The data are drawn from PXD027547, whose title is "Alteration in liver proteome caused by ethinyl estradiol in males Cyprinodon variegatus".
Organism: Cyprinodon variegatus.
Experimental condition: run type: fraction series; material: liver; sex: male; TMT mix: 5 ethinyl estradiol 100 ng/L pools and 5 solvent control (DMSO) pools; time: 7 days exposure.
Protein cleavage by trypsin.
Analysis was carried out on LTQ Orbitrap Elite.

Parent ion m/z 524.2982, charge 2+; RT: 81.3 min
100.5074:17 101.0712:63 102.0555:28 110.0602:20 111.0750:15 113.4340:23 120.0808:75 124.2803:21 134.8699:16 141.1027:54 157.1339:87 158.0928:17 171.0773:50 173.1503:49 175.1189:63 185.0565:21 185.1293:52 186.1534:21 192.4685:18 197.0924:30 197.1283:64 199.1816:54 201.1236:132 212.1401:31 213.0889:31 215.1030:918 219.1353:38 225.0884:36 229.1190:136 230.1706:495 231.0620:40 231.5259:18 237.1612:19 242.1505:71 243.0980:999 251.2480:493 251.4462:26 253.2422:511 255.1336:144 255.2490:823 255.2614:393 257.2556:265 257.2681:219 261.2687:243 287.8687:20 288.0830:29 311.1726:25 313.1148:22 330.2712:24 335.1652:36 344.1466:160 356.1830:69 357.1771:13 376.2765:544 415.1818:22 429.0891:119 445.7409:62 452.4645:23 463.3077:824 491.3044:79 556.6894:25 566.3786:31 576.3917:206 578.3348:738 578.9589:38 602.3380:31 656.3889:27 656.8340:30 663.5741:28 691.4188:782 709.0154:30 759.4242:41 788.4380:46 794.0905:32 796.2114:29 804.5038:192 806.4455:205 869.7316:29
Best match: GALDDISK(+229.16) [near certain]
Modified residues: a TMT 6/10/11-plex tag on K8
Elemental formula: C42[13C]4H79N10[15N]O16
Monoisotopic mass: 1046.5811 Da
Explained intensity: 30%
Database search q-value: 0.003
Protein match: Aspartate aminotransferase (A0A3Q2FD41)
Protein positions: 191-198
Organism: Cyprinodon variegatus
Order not fixed by the main ion series: G1-L3
Fragment annotation: y1 = 376.2765; y2 = 463.3077; y3 = 576.3917; y4 = 691.4188; y5 = 806.4455; b3 = 242.1505; b4 = 357.1771; y5-H2O = 788.4380; a2 = 101.0712; LDD internal = 344.1466; ALDD internal = 415.1818; tag ion = 230.1706